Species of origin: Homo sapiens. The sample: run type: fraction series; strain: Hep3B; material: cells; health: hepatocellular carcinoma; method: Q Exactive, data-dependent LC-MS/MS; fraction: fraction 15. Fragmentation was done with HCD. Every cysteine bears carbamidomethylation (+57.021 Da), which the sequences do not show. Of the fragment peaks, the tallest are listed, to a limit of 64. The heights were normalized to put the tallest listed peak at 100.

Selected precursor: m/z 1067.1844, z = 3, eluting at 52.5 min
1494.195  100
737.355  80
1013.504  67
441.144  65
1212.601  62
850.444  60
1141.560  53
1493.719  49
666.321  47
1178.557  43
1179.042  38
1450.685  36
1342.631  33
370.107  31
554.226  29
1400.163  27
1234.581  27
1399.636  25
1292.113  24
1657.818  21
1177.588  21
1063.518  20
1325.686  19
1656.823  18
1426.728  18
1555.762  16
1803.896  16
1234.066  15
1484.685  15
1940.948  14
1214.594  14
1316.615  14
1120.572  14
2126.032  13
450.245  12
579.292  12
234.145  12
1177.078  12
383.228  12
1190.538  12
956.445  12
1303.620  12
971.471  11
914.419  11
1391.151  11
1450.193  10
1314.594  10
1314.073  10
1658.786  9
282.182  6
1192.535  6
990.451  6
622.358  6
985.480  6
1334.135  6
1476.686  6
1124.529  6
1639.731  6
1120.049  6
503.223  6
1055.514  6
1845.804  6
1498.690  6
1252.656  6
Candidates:
1) VLSTNTDDNIGGAHFTETLAQYLASEFQR as its M+1 isotope: 90%
Elemental formula: C139H212N38O49; Backbone bonds with an ion: 22 of 28; Order not shown by the fragments: V1-S3, G11-A13, F27-R29
Labelled peaks:
1494.195  100 ?
737.355  80 y6
1013.504  67 y8
441.144  65 ?
1212.601  62 y10
850.444  60 y7
1141.560  53 y9
1493.719  49 ?
666.321  47 y5
1178.557  43 ?
1179.042  38 ?
1450.685  36 y26^2 13C
1342.631  33 y24^2
370.107  31 ?
554.226  29 ?
1400.163  27 ?
1234.581  27 y22^2
1399.636  25 y25^2
1292.113  24 y23^2
1657.818  21 y14 13C
1177.588  21 y21^2 13C
1063.518  20 y19^2
1325.686  19 y11
1656.823  18 y14
1426.728  18 y12
1555.762  16 y13
1803.896  16 y15
1234.066  15 ?
1484.685  15 y27-H2O^2
1940.948  14 y16
1214.594  14 ?
1316.615  14 ?
1120.572  14 ?
2126.032  13 y19
450.245  12 y3
579.292  12 y4
234.145  12 ?
1177.078  12 y21^2
383.228  12 b4-H2O
1190.538  12 ?
956.445  12 ?
1303.620  12 ?
971.471  11 ?
914.419  11 ?
1391.151  11 y25-NH3^2
1450.193  10 y26^2
1314.594  10 ?
1314.073  10 ?
1658.786  9 ?
282.182  6 b3-H2O
1192.535  6 ?
990.451  6 ?
622.358  6 ?
985.480  6 ?
1334.135  6 y24-NH3^2
1476.686  6 ?
1124.529  6 y9-NH3
1639.731  6 ?
1120.049  6 y20^2
503.223  6 ?
1055.514  6 b10-H2O
1845.804  6 ?
1498.690  6 ?
1252.656  6 ?